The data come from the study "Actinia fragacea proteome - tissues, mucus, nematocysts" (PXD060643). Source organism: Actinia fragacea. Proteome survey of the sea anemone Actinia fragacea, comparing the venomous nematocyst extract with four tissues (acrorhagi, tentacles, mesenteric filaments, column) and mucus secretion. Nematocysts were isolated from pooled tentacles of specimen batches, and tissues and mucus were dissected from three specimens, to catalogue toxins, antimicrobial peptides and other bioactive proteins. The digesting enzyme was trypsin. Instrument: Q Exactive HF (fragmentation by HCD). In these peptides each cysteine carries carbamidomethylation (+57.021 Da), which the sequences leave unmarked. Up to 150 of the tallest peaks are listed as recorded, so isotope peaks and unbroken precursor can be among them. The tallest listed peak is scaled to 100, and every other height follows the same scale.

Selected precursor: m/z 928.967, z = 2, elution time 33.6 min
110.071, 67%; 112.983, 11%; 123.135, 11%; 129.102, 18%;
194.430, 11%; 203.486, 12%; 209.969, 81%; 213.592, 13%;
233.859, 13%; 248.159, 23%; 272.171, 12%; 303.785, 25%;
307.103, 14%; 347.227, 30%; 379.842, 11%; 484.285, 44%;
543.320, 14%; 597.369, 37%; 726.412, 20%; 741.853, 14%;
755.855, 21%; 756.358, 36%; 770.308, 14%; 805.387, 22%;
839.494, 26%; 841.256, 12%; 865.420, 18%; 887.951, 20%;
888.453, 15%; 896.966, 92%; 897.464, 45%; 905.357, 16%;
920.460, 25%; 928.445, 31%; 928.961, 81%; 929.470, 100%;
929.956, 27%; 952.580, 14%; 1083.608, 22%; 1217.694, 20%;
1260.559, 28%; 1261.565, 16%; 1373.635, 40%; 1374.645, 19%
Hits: {"GFM[Oxidation]NSSGHAILEIHVTK": "99%"}
Mods: oxidation on M3 | Theoretical neutral mass: 1855.9251 Da | Explained intensity: 68% | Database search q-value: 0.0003 | Stretches of unproven order: G1-S6, G7-A9, T16-K17
Marked peaks: precursor++ M+1 at 929.470 | precursor-CH4SO++ at 896.966 | precursor++ at 928.961 | Imm-H at 110.071 | precursor-CH4SO++ M+1 at 897.464 | y4 at 484.285 | b13 at 1373.635 | y5 at 597.369 | b14++ M+1 at 756.358 | y3 at 347.227 | b12 at 1260.559 | y7 at 839.494 | precursor-NH3++ at 920.460 | y2 at 248.159 | b15++ at 805.387 | b14++ at 755.855 | y11 at 1217.694 | y6 at 726.412 | b13 M+1 at 1374.645 | y1-H2O at 129.102 | b12 M+1 at 1261.565 | b9 at 905.357 | y8 at 952.580